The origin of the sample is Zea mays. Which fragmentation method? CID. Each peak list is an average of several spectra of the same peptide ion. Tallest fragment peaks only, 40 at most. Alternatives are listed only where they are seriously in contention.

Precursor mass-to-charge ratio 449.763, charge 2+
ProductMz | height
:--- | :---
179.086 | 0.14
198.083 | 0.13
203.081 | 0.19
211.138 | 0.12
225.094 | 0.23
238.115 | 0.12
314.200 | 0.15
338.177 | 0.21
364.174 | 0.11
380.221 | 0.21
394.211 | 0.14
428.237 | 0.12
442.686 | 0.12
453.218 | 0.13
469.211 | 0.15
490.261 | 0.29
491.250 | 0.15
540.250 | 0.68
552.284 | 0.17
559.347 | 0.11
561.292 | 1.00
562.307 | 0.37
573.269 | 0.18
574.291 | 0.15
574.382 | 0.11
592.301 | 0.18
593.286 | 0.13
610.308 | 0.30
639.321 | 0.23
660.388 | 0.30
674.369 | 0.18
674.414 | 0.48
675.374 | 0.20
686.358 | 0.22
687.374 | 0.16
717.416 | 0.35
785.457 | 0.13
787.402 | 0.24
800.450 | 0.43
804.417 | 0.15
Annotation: b2 225.094, b3 338.177, int. HLMA 453.218, b4 469.211, b5 540.250, b6 639.321, y6 674.414
Possible sequences: {"SHLMAVLK": 0.99}
Modified residues: none | Monoisotopic mass: 897.5106 Da | Residues the ladder does not order: S1-H2, L7-K8